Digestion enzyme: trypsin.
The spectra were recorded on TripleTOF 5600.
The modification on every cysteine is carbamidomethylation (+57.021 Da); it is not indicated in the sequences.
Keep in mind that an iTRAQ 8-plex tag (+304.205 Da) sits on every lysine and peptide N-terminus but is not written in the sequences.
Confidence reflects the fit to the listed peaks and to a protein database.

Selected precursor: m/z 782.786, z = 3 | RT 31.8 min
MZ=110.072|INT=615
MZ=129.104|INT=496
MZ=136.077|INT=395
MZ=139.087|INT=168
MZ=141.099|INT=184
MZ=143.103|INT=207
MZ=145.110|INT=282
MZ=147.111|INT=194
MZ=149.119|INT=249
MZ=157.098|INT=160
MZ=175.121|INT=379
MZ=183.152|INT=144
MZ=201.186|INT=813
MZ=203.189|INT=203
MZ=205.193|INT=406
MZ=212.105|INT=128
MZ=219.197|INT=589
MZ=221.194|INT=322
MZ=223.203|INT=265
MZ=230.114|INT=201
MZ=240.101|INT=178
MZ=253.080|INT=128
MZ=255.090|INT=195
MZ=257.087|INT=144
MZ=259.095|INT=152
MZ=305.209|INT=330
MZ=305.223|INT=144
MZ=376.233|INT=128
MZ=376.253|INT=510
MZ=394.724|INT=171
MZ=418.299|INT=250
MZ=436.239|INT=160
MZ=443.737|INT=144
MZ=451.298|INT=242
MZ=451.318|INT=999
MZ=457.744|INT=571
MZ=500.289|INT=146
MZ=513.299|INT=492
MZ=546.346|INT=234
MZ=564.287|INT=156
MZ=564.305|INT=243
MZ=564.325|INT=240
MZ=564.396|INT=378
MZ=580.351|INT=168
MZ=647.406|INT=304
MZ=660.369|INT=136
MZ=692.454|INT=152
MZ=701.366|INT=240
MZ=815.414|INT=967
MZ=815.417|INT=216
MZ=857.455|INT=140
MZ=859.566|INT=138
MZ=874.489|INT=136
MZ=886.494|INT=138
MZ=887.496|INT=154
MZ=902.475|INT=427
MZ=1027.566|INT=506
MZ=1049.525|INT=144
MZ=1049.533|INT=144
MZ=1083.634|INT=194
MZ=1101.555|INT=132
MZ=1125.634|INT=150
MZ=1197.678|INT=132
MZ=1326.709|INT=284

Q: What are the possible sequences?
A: MQHNVLVAEVTQQLK (confidence 0.99)

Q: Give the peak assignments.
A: [(110.072, "imm H"), (305.209, "whole tag"), (451.318, "y(1)"), (457.744, "b(5)^2"), (564.305, "b(2)"), (564.396, "y(2)"), (692.454, "y(3)"), (701.366, "b(3)"), (815.414, "b(4)"), (1027.566, "b(6)"), (1197.678, "b(8)"), (1326.709, "b(9)")]

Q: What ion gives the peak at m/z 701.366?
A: The ion b(3) gives the peak at m/z 701.366; it corresponds to the first 3 residues (MQH), charge 1+.

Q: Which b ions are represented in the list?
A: b2, b3, b4, b5, b6, b8 and b9.

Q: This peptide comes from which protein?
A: Cullin family profile domain-containing protein (CUL3, A0ABI7YR21), residues 759 to 773.

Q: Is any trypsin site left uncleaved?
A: There are none.